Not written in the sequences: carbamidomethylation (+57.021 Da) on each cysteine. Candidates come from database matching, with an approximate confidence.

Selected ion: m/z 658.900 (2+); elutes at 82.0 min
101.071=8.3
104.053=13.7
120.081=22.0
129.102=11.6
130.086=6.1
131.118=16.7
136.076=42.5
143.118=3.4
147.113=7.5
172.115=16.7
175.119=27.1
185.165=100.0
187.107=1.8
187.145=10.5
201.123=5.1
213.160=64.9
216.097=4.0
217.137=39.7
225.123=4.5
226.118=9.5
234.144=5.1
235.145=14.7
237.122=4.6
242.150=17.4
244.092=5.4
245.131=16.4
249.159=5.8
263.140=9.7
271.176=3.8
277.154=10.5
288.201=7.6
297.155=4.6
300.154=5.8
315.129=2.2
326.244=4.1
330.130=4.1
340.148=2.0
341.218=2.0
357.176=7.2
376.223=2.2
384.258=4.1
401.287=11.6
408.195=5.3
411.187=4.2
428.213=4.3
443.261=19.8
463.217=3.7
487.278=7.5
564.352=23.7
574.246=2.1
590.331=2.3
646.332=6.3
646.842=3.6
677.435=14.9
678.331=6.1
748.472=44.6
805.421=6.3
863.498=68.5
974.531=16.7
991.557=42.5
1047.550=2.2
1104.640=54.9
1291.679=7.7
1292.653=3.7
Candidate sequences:
1) LVLQDALYLIR [99%]
PTMs: none
Calculated monoisotopic mass: 1315.7864 Da
Intensity explained: 67%
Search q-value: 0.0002
Protein: BTB domain-containing protein (DPMN_001669, A0A9D4MK78)
Protein positions: 218-228
Order not shown by the fragments: L1-V2
Peak labels: 101.07: imm Q, 136.08: imm Y, 175.12: y1, 185.17: a2, 213.16: b2, 216.10: int(QD-CO), 242.15: int(LQ), 244.09: int(QD), 249.16: int(LY-CO), 271.18: y2-NH3, 277.15: int(LY), 288.20: y2, 300.15: int(DAL), 315.13: int(QDA), 326.24: b3, 341.22: int(VLQ), 357.18: int(LQD), 384.26: y3-NH3, 401.29: y3, 428.21: int(LQDA), 463.22: int(DALY), 487.28: y8-H2O^2, 564.35: y4, 677.44: y5, 748.47: y6, 863.50: y7, 974.53: y8-NH3, 991.56: y8, 1104.64: y9

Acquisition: Sample: Dreissena polymorpha. Digestion: trypsin. Instrument | Q Exactive HF.